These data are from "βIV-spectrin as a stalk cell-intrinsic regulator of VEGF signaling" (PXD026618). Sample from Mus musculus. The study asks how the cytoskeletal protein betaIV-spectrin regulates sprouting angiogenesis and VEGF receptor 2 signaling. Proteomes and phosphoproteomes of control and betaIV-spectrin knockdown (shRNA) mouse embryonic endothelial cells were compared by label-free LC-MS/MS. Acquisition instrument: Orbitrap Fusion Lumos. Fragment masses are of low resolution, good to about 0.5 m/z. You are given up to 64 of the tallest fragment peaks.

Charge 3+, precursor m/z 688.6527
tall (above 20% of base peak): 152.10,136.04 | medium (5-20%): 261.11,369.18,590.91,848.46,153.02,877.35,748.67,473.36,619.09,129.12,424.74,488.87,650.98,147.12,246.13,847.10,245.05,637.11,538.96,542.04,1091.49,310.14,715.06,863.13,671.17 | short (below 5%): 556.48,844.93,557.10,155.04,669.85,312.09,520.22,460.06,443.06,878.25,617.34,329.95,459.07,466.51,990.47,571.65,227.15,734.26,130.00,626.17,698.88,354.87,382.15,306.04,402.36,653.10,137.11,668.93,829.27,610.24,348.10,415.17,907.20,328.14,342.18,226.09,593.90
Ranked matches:
  RSFEVEEIEPPNST(+79.97)PPR | 75%
  RSFEVEEIEPPNS(+79.97)TPPR | 20%
Explained peaks, taking the likeliest candidate:
mz,ion
129.12,a1
226.09,b2-H2O
261.11,b4 2+
369.18,y3
473.36,y8 2+
488.87,y9-H3PO4 2+
520.22,b4
637.11,y5
848.46,y7 or b14 2+
877.35,b7
878.25,b7 isotope
990.47,b8